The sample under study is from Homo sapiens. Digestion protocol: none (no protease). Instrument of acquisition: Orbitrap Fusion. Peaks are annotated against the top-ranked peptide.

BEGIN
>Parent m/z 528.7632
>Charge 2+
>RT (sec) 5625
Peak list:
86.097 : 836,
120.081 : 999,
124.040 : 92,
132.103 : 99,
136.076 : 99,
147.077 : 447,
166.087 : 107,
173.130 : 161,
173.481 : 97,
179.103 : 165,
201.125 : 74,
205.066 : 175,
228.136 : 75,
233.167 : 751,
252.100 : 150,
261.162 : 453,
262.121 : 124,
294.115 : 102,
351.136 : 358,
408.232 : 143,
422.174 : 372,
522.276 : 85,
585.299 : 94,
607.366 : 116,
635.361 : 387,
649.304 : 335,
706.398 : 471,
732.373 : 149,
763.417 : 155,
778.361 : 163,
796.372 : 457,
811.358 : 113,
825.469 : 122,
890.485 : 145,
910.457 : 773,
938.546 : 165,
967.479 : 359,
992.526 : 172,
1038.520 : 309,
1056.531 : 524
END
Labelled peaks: y2 +GA at 147.077, y3 +M(ox) at 294.115, y4 +G at 351.136, y5 +A at 422.174, y8 +GGL at 649.304, y9 +F at 796.372, b2 +FL at 261.162, b3 +F at 408.232, b5 +GG at 522.276, b6 +L at 635.361, b7 +A at 706.398, b8 +G at 763.417, b9 +M(ox) at 910.457, b10 +G at 967.479, y9-CH4SO at 732.373, a2 at 233.167, a6 at 607.366, precursor at 1056.531, internal GM(ox) at 205.066, internal GGL at 228.136, internal FGG at 262.121, immonium L/I at 86.097, immonium F at 120.081
ID: FLFGGLAGM(ox)GA
Chance of being right: 0.99
Mods: oxidation on M9; Chemical formula: C49H73N11O13S; Error: +0.8 ppm; Bond coverage: 8 of 10; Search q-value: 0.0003; Protein's organism: Homo sapiens; Order not shown by the fragments: F1-L2